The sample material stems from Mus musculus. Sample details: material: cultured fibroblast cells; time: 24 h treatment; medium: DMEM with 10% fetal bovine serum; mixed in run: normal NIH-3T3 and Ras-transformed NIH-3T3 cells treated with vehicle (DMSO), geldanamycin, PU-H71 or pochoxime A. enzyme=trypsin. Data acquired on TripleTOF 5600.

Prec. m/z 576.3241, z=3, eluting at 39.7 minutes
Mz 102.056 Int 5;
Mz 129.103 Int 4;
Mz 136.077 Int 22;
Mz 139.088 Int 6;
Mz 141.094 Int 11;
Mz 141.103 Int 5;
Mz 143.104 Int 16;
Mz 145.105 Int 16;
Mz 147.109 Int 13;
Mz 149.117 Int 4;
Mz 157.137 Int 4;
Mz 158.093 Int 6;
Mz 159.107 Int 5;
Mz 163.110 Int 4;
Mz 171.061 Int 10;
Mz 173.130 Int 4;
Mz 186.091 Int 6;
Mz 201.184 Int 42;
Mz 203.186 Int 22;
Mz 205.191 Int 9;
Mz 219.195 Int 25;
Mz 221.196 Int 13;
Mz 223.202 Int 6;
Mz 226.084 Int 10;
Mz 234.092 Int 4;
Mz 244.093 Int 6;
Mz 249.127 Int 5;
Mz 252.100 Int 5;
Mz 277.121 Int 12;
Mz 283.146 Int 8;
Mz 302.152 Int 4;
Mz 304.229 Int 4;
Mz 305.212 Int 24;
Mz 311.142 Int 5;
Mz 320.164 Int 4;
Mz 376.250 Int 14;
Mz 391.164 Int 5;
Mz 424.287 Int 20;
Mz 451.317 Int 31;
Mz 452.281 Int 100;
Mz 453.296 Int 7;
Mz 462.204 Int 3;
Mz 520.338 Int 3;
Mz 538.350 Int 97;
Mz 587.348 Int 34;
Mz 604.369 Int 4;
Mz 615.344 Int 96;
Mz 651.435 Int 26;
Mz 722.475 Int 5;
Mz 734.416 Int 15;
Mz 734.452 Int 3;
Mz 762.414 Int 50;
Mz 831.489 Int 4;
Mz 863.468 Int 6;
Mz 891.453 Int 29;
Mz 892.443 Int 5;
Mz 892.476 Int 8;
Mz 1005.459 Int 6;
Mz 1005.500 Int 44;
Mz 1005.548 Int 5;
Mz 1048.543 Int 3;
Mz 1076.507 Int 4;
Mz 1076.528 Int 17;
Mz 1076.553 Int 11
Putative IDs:
1. (+304.21)-FYFENALSK(+304.21) (99%)
PTMs: an iTRAQ 8-plex tag on the N-terminus and an iTRAQ 8-plex tag on K9
Precursor error: -2.7 ppm
Explained intensity: 64%
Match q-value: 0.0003
Measured neutral mass: 1725.950 Da
Residues whose order the peaks leave open: none
Interpreted peaks:
ion	m/z
imm E	102.056
imm Y	136.077
internal EN-H2O	226.084
internal EN	244.093
cleaved tag	305.212
internal FEN	391.164
a1	424.287
y1	451.317
b1	452.281
y2-H2O	520.338
y2	538.350
a2	587.348
b2	615.344
y3	651.435
y4	722.475
a3	734.416
b3	762.414
b4	891.453
b5	1005.500
a6	1048.543
b6	1076.528